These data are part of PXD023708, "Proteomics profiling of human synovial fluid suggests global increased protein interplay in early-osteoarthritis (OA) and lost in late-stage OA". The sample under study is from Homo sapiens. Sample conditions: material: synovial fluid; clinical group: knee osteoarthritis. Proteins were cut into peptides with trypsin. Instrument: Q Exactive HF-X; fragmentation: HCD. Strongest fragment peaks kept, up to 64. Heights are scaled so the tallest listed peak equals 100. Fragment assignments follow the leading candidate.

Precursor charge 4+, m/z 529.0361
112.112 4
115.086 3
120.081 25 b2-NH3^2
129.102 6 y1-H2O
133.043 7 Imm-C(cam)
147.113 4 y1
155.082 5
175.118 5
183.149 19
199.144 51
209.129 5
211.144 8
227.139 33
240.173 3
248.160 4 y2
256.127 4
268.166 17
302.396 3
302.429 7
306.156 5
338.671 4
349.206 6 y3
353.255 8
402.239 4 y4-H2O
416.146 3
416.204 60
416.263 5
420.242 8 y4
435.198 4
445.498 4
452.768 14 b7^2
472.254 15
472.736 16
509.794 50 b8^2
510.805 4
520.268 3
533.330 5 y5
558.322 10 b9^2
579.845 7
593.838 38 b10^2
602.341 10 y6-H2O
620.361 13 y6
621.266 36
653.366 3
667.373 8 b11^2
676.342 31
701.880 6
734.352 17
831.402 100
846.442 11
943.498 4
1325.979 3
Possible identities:
* VRVELLH(cam)NPAFC(cam)SLATTK [0.60]
* VRVE(cam)LLHNPAFC(cam)SLATTK [0.10]